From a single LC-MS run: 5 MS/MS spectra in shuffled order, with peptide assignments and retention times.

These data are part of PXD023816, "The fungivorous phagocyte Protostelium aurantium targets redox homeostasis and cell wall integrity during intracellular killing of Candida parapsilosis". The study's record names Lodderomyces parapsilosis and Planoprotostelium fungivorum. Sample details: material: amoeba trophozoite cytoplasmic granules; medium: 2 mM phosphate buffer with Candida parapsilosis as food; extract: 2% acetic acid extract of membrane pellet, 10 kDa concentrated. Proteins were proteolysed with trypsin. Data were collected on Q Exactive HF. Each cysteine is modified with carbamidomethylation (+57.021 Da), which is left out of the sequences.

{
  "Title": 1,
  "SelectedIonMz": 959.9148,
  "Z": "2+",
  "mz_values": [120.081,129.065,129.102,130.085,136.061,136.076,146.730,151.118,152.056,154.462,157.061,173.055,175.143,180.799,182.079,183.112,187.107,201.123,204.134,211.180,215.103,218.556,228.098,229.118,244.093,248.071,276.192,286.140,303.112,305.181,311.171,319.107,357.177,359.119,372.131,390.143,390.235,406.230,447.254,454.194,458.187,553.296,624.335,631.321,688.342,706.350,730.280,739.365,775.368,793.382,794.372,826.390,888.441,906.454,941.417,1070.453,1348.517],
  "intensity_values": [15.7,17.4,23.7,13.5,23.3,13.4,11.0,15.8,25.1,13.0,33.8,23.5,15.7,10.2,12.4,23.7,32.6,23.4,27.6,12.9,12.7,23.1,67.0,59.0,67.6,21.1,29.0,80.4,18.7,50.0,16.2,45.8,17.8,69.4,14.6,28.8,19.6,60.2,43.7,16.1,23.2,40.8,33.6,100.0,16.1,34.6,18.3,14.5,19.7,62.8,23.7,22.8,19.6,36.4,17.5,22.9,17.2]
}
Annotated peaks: y2 +GK (204.134); y3 +T (305.181); y4 +T (406.230); y5 +F (553.296); y6 +A (624.335); y7 +D (739.365); y8 +S (826.390); y9 +D (941.417); y10 +E (1070.453); b2 +LD (229.118); b3 +G (286.140); b4 +A (357.177); y1-H2O (129.102); y1-NH3 (130.085); y2-NH3 (187.107); b5-H2O (454.194); b13-H2O (1348.517); a2 (201.123); internal DGA (244.093); internal DGAD (359.119); imm. F (120.081); imm. Y (136.076)
Peptide call: LDGADVDYEDSDAFTTGK
ID confidence: almost certain
Other candidates: nothing close
RT (min): 47.8

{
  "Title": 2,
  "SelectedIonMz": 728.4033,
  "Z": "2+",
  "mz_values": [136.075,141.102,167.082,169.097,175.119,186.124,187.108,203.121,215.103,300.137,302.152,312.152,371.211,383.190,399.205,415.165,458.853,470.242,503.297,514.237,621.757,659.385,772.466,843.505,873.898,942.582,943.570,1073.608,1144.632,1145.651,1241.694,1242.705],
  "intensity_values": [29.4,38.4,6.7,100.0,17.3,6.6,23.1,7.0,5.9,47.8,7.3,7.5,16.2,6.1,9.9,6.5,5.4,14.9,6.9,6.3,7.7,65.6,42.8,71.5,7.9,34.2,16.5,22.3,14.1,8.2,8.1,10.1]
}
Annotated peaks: y1 +R (175.119); y4 +NTI (503.297); y6 +GV (659.385); y7 +L (772.466); y8 +A (843.505); y9 +V (942.582); y10 +M (1073.608); y11 +A (1144.632); y12 +P (1241.694); b2 +DV (215.103); b3 +P (312.152); b4 +A (383.190); b5 +M (514.237); a2 (187.108); internal PA-CO (141.102); internal PA (169.097); internal PAM (300.137); internal AMV (302.152); internal VPAM (399.205); internal PAMVA (470.242); y12 isotope (1242.705)
Peptide call: DVPAMVALGVNTIR
ID confidence: almost certain
Other candidates: nothing close
RT (min): 65.9

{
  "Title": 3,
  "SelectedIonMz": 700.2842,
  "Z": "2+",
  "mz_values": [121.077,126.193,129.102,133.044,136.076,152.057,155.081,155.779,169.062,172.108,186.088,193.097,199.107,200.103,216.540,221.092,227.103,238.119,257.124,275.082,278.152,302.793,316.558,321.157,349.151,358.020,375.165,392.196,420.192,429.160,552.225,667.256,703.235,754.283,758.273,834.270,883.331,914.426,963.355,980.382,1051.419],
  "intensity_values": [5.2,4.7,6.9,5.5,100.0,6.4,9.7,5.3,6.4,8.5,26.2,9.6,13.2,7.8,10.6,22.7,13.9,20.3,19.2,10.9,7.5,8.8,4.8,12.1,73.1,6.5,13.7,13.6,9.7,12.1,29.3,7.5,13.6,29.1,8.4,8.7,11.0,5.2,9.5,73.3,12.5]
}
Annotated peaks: y2 +MK (278.152); y3 +N (392.196); y4 +C (552.225); y5 +D (667.256); y6 +S (754.283); y7 +E (883.331); y8 +P (980.382); y9 +A (1051.419); b2 +YG (221.092); b3 +Q (349.151); b4 +A (420.192); y1-H2O (129.102); y3-NH3 (375.165); y8-NH3 (963.355); a2 (193.097); a3 (321.157); internal QA-CO (172.108); internal GQ (186.088); internal PE-CO (199.107); internal QA (200.103); internal PE (227.103); internal GQA (257.124); internal CN (275.082); internal PESD (429.160); internal PESDCN (703.235); imm. C(cam) (133.044); imm. Y (136.076)
Peptide call: YGQAPESDCNMK
ID confidence: almost certain
Other candidates: nothing close
RT (min): 18.5

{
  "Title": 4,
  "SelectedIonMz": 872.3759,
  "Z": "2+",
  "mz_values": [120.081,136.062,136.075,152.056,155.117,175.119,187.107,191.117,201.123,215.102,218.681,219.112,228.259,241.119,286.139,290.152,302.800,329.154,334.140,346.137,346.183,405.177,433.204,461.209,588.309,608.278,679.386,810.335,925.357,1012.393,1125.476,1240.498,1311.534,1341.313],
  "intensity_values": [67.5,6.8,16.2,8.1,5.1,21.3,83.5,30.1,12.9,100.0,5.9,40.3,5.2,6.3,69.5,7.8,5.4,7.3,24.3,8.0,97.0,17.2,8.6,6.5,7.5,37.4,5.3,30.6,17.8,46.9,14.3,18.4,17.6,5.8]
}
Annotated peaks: y1 +R (175.119); y3 +GN (346.183); y4 +D (461.209); y5 +F (608.278); y7 +SD (810.335); y8 +D (925.357); y9 +S (1012.393); y10 +I (1125.476); y11 +D (1240.498); y12 +A (1311.534); b2 +DV (215.102); b3 +A (286.139); b4 +F (433.204); y3-NH3 (329.154); a2 (187.107); internal AF-CO (191.117); internal IS (201.123); internal AF (219.112); internal AFA (290.152); internal FAD (334.140); internal AFAD (405.177); imm. F (120.081)
Peptide call: DVAFADISDSDFDGNR
ID confidence: almost certain
Other candidates: nothing close
RT (min): 57.6

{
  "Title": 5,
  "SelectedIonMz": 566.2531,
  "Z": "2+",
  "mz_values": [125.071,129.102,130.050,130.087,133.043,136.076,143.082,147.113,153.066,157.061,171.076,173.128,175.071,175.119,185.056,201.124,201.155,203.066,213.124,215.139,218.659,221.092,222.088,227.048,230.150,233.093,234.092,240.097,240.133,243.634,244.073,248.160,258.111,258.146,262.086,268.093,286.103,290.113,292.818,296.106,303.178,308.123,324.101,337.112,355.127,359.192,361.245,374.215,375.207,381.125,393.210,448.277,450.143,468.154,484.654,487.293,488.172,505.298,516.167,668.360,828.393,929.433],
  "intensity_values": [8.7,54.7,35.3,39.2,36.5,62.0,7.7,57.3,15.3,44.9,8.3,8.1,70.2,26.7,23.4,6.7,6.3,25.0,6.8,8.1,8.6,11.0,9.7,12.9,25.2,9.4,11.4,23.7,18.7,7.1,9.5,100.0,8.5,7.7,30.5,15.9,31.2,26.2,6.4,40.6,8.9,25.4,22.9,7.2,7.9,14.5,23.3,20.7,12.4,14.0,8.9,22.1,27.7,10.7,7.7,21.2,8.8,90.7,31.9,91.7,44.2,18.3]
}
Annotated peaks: y1 +K (147.113); y2 +T (248.160); y3 +I (361.245); y4 +S (448.277); y5 +G (505.298); y6 +Y (668.360); y7 +C (828.393); y8 +T (929.433); b2 +DS (203.066); y1-H2O (129.102); y1-NH3 (130.087); y2-H2O (230.150); y5-H2O (487.293); b2-H2O (185.056); b3-H2O (286.103); a2 (175.071); internal SI-CO (173.128); internal SI (201.124); internal IT (215.139); internal YG (221.092); internal TC-CO (234.092); internal GSI-H2O (240.133); internal TC-H2O (244.073); internal GSI (258.146); internal TC (262.086); internal YGS-H2O (290.113); internal CY-CO (296.106); internal YGS (308.123); internal CY (324.101); internal GSIT (359.192); internal CYG (381.125); internal CYGS (468.154); imm. C(cam) (133.043); imm. Y (136.076)
Peptide call: DSTCYGSITK
ID confidence: almost certain
Other candidates: nothing close
RT (min): 22.5